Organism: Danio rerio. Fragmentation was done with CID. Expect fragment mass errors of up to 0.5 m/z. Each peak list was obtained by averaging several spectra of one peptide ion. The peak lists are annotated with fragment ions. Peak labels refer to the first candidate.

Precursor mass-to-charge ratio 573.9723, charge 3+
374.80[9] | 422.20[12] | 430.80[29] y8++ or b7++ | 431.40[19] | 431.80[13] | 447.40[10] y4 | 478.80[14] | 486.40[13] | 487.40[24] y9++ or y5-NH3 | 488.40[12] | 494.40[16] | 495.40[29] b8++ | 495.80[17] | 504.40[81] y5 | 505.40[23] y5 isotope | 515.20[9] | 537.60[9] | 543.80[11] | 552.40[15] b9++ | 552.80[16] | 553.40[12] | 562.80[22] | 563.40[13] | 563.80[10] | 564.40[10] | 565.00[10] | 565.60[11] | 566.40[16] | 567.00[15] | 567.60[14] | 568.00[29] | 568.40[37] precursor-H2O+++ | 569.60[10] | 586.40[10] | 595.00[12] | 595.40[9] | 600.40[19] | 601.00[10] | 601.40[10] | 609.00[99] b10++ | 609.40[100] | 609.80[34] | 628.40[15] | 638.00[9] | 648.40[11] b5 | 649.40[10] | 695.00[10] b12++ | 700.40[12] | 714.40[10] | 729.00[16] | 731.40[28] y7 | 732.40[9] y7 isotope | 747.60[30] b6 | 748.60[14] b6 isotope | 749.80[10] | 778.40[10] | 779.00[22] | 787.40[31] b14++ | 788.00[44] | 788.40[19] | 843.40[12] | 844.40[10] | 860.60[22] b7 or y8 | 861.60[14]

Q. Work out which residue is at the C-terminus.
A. Lysine, written K.

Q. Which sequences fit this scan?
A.
#1 RYTLNVLENLGDGQK (99%)

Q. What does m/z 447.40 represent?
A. The ion y4 gives the peak at m/z 447.40; it corresponds to the last 4 residues (DGQK), charge 1+.

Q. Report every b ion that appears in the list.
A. b5, b6, b8, b9, b10, b12 and b14.